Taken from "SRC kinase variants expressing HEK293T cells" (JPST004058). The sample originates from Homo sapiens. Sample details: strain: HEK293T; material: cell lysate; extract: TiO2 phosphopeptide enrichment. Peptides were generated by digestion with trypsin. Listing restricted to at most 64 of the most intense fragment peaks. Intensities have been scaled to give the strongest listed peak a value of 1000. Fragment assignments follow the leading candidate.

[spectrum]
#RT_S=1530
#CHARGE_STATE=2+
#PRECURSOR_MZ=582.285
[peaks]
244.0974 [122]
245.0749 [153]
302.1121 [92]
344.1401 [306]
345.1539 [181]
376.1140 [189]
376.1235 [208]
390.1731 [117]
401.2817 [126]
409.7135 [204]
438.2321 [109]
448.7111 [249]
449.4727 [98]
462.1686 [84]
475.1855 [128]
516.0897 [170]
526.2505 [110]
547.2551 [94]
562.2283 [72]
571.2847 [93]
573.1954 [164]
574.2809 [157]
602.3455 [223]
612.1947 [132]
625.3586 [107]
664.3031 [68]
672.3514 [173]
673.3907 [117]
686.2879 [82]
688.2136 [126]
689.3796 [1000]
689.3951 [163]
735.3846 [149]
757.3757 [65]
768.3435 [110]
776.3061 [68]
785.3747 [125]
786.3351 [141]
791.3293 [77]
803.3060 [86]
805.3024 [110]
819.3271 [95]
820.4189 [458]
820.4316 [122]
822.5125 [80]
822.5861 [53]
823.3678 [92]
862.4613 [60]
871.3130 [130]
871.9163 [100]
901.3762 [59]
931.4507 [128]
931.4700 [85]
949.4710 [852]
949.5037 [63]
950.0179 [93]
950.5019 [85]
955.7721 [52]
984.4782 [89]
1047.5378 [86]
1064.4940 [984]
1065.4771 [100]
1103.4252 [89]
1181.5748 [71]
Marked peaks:
m/z 602.3455: y5
m/z 689.3796: y6 +S
m/z 820.4189: y7 +M
m/z 949.4710: y8 +E
m/z 1064.4940: y9 +D
m/z 344.1401: b3 +VDE
m/z 475.1855: b4 +M
m/z 562.2283: b5 +S
m/z 805.3024: b7 +QD
m/z 672.3514: y6-NH3
m/z 931.4507: y8-H2O
m/z 901.3762: b8-NH3
m/z 245.0749: int DE
m/z 376.1140: int DEM
m/z 462.1686: int MSQD
Interpretation: VDEMSQDIVK (near certain, 99%)
Modifications: none | Molecular formula: C48H82N12O19S | Explained intensity: 47% | Cleavages seen: 6 of 9 | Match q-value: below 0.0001 | Measured neutral mass: 1162.555 Da | Residues whose order the peaks leave open: Q6-D7, I8-K10